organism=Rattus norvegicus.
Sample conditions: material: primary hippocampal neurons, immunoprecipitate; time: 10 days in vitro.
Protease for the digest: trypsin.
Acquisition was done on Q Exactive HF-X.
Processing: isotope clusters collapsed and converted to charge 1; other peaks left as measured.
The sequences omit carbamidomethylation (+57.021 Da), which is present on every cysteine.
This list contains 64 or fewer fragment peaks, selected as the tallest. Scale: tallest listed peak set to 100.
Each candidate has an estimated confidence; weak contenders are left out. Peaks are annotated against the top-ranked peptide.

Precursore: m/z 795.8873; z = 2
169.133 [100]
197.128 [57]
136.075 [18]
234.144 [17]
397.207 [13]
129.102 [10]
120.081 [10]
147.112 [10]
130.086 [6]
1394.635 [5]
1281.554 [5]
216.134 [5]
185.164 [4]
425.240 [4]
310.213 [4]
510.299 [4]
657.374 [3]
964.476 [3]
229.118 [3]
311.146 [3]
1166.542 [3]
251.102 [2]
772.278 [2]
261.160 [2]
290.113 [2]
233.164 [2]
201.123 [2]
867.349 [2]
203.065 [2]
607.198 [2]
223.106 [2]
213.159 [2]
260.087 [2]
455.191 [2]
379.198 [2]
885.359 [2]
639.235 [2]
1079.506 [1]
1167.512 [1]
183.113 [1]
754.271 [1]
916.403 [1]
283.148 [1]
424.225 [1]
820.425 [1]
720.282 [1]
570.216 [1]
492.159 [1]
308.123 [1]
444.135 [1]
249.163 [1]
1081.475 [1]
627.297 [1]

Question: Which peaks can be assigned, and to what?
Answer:
ion	m/z
immonium F	120.08
y1-H2O+	129.10
y1-NH3+	130.09
immonium Y	136.08
y1+	147.11
a2+	169.13
internal VL-CO	185.16
b2+	197.13
internal LD-CO	201.12
internal DS	203.07
internal VL	213.16
y2-H2O+	216.13
internal SY-CO	223.11
internal LD	229.12
internal FI-CO	233.16
y2+	234.14
internal SY	251.10
internal SDG	260.09
internal FI	261.16
internal GSY-H2O	290.11
internal GSY	308.12
b3+	310.21
y3-H2O+	379.20
y3+	397.21
internal YFI	424.23
b4+	425.24
internal GSYF	455.19
y4+	510.30
b6+	627.30
y6+	820.43
b9-H2O+	916.40
y8+	964.48
y9+	1079.51
b10+	1081.48
y10+	1166.54
y11+	1281.55
y12+	1394.64

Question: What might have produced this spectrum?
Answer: PVLDSDGSYFIYSK, very high, 99%

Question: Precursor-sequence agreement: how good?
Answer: m/z (calc) = 795.8879; error = -0.8 ppm.

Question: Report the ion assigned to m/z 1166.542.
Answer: m/z 1166.542: y10+, the last 10 residues (SDGSYFIYSK), charge 1+.

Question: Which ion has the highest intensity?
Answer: The ion at m/z 169.133 is a2+, corresponding to the first 2 residues (PV), charge 1+, minus CO.

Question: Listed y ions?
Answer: y1, y2, y3, y4, y6, y8, y9, y10, y11 and y12.